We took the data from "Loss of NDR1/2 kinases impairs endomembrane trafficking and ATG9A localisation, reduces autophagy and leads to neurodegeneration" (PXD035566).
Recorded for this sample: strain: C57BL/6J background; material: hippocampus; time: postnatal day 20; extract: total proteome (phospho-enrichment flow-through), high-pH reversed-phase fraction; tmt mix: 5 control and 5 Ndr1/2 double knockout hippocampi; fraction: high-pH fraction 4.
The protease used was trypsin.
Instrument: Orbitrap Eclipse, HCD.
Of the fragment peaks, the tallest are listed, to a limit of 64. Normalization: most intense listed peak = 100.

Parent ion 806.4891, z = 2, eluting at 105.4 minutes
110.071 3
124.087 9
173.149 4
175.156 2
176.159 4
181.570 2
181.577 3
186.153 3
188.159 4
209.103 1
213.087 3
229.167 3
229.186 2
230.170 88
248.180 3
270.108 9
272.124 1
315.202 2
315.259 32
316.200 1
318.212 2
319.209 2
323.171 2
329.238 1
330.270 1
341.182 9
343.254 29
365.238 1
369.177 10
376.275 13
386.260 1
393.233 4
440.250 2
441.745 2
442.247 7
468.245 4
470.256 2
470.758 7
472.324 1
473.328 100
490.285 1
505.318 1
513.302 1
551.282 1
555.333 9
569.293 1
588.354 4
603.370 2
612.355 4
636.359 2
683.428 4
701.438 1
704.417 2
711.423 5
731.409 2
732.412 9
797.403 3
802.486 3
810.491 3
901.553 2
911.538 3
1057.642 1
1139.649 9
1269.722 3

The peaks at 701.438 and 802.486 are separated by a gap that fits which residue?
The match is threonine (T): gap 101.048, residue mass 101.048.

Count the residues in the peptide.
Residue count: 11.

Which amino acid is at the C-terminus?
It is lysine (K).

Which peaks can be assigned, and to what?
376.275 -> y1 | 473.328 -> y2 | 588.354 -> y3 | 701.438 -> y4 | 802.486 -> y5 | 901.553 -> y6 | 1057.642 -> y8 | 1269.722 -> y10 | 343.254 -> b1 | 555.333 -> b3 | 612.355 -> b4 | 711.423 -> b5 | 810.491 -> b6 | 911.538 -> b7 | 1139.649 -> b9 | 683.428 -> y4-H2O | 393.233 -> y5-NH3++ | 315.259 -> a1 | 213.087 -> internal PD | 270.108 -> internal PDG | 272.124 -> internal DGV | 369.177 -> internal PDGV | 468.245 -> internal PDGVV | 569.293 -> internal PDGVVT | 230.170 -> intact tag

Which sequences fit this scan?
[TMT6plex]-IPDGVVTLDPK[TMT6plex] (firm)